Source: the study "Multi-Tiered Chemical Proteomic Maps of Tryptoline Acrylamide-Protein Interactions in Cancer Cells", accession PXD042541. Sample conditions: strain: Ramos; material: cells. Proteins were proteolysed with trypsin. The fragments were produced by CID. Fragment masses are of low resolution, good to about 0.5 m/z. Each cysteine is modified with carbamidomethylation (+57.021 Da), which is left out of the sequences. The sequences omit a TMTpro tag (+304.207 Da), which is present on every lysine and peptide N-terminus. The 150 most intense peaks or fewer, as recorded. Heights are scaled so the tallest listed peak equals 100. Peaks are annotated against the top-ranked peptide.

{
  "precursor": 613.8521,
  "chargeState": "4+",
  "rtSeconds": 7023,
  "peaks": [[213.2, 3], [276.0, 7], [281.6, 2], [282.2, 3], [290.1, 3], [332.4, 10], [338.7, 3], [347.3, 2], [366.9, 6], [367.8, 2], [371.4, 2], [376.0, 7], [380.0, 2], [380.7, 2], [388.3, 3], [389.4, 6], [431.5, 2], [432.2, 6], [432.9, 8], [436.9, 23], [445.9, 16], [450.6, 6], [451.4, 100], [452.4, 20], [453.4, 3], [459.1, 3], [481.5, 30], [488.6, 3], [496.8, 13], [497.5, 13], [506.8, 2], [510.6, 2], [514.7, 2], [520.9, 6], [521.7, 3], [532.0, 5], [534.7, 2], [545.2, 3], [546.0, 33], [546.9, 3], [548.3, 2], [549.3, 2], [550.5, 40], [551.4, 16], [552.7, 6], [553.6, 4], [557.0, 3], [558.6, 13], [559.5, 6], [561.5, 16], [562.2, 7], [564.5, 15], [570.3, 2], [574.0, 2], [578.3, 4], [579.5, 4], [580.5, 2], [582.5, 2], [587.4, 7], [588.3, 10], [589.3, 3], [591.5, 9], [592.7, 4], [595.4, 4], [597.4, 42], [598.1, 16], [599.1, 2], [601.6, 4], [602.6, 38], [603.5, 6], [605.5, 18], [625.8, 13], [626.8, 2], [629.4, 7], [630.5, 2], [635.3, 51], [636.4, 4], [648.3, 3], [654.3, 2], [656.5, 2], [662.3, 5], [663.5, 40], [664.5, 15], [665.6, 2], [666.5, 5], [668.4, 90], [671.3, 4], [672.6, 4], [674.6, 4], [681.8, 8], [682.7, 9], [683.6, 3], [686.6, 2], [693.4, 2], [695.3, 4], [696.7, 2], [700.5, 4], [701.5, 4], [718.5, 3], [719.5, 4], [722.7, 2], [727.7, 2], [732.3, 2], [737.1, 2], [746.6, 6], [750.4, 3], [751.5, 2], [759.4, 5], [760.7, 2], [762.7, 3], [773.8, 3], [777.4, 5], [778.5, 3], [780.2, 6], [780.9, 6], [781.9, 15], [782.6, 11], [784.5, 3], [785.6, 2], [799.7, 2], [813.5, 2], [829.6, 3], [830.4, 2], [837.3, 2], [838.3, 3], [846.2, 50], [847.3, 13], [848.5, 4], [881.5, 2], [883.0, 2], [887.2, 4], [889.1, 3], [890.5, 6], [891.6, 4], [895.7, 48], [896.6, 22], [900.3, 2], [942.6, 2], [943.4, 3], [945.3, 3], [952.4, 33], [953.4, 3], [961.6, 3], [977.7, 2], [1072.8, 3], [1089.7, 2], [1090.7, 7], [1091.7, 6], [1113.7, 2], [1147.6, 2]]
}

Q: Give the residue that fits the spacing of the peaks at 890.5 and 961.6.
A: Measured gap 71.1 versus residue mass 71.0: a match to alanine (A).

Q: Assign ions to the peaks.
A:
y1 451.4
b12^2 846.2
b13^2 895.7
y2 550.5
y3 663.5
b8^2 602.6
b14^2 952.4
b7^2 546.0
b6^2 481.5
y1 iso1 452.4
b5^2 445.9
y7^2 561.5
y2 iso1 551.4
y11^2 781.9
y3 iso1 664.5
y8^2 625.8
y3^2 332.4
y9^2 681.8
b7 1090.7
b5 890.5
b7 iso1 1091.7
b4 777.4
b5 iso1 891.6
y4 762.7
b6 961.6
b4 iso1 778.5
b2 548.3

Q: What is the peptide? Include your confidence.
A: QDQTLAELQNNMVLVK 99%

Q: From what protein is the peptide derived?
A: Kinesin-like protein KIF20A (KIF20A, O95235), residues 785 to 800.